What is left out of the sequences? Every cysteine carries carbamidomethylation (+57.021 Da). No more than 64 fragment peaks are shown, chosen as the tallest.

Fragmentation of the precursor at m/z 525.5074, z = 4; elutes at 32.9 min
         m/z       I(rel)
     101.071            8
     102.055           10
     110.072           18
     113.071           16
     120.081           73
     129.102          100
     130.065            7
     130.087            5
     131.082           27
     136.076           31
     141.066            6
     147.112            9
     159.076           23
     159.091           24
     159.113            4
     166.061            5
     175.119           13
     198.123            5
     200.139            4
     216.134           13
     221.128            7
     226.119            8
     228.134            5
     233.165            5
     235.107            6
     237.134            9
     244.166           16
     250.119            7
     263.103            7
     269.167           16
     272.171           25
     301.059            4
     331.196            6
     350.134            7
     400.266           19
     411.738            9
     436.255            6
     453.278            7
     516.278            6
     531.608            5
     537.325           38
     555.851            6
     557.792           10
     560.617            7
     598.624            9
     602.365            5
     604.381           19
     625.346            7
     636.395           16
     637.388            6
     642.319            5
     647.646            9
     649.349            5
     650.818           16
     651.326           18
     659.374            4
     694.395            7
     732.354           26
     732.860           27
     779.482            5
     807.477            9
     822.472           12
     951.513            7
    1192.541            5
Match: GTFDSKYGEYEWVHKPR - near certain, 99%
Calculated monoisotopic mass: 2097.9908 Da
Share of listed intensity explained: 62%
Cleavages seen: 12 of 16
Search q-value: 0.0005
Source protein: Ribosome production factor 1 (RPF1, Q9H9Y2)
Taxon: Homo sapiens
Neutral mass: 2098.000 Da
Stretches of unproven order: G1-T2, D4-K6, G8-E9
Peak labels: 120.081: F immonium; 537.325: y4; 136.076: Y immonium; 131.082: a2; 732.860: y11++ 13C; 732.354: y11++; 272.171: y2; 159.091: W immonium; 159.076: b2; 400.266: y3; 651.326: y10++ 13C; 110.072: H immonium; 636.395: y5; 269.167: y4++; 650.818: y10++; 175.119: y1; 216.134: SK internal; 822.472: y6; 102.055: E immonium; 557.792: y8++; 598.624: y14+++; 647.646: y15+++; 237.134: VH internal; 411.738: y6++; 350.134: FDS internal; 263.103: FD internal; 951.513: y7; 235.107: FD-CO internal; 141.066: b2-H2O; 198.123: SK-H2O internal

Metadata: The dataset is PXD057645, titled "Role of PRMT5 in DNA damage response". Sample organism: Homo sapiens. For digestion, trypsin was used. Data were collected with HCD fragmentation on Orbitrap Exploris 240.